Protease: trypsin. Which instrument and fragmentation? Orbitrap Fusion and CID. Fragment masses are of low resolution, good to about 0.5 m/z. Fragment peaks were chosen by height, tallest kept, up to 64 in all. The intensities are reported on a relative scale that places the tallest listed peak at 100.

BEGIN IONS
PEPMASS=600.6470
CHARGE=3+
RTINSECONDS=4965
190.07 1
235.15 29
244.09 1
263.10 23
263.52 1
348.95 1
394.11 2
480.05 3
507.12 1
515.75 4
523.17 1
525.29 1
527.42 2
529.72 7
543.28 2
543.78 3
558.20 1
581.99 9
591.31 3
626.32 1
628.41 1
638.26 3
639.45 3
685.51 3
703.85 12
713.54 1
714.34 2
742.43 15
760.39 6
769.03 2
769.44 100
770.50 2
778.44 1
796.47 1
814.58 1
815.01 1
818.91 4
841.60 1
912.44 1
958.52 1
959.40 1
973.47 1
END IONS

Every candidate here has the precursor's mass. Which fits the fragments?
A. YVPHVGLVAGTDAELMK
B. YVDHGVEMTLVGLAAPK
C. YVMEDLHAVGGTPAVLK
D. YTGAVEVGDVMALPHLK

Candidate C.

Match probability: 99%
Ions assigned: y15^2 769.44 | a2 235.15 | b2 263.10 | y8 742.43 | y14^2 703.85 | y12^2 581.99 | b9^2 529.72 | y15-18^2 760.39 | b5 638.26 | y7 685.51 | y5 527.42 | b8 959.40